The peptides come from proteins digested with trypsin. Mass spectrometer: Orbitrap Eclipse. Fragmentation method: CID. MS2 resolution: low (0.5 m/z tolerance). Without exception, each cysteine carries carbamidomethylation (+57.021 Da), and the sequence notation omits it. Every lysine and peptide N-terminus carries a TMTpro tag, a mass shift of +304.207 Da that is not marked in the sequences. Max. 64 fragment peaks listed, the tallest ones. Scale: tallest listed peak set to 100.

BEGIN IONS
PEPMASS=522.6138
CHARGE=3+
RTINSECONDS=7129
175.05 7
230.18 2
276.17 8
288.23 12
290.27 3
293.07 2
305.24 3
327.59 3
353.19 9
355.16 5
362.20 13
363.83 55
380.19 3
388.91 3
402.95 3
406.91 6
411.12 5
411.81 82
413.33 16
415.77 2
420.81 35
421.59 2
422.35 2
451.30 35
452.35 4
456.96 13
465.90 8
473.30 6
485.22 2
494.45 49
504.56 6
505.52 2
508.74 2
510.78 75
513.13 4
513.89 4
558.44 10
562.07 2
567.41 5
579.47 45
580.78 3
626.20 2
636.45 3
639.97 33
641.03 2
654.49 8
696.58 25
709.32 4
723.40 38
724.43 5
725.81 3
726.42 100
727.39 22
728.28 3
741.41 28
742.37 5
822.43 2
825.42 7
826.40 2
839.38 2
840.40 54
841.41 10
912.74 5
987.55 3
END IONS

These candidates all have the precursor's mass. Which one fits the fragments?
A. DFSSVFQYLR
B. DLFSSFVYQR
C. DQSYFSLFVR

A, peptide DFSSVFQYLR. b and y ion matches: 16 for A, 2 for B and 3 for C.

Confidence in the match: 0.99
Annotated peaks:
y1	175.05
y2	288.23
y3	451.30
y4	579.47
y4²⁺	290.27
y5	726.42
y5²⁺	363.83
y6	825.42
y6²⁺	413.33
y7²⁺	456.96
b2	567.41
b3	654.49
b4	741.41
b5	840.40
b5²⁺	420.81
b6	987.55
b6²⁺	494.45
b7²⁺	558.44
b8²⁺	639.97
b9²⁺	696.58
b3-H2O	636.45
b4-H2O	723.40
b5-H2O	822.43
b5-H2O²⁺	411.81
y3 M+1	452.35
b4-H2O M+1	724.43
y5 M+1	727.39
b4 M+1	742.37
y6 M+1	826.40
b5 M+1	841.41